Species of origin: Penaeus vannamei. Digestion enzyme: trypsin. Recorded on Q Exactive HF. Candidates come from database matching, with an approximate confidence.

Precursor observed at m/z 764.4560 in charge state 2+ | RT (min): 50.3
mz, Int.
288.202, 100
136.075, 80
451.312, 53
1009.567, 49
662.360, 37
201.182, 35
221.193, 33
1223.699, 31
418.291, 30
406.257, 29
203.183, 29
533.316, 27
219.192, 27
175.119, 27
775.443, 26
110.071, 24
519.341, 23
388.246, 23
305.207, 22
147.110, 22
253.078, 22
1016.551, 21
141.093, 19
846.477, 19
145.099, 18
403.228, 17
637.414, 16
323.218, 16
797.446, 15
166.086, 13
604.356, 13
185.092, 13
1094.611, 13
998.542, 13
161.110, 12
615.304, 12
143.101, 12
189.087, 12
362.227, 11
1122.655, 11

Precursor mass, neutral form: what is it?
The m/z less the proton mass (1.00728), all multiplied by 2, is 1526.897 Da.

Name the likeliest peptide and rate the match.
[iTRAQ8plex]-TLPALLPDDLR [very strong, 99%]

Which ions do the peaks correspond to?
175.12 is y(1); 288.20 is y(2); 403.23 is y(3); 615.30 is y(5); 1009.57 is y(9); 1122.66 is y(10); 406.26 is b(1); 519.34 is b(2)

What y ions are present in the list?
y1, y2, y3, y5, y9 and y10.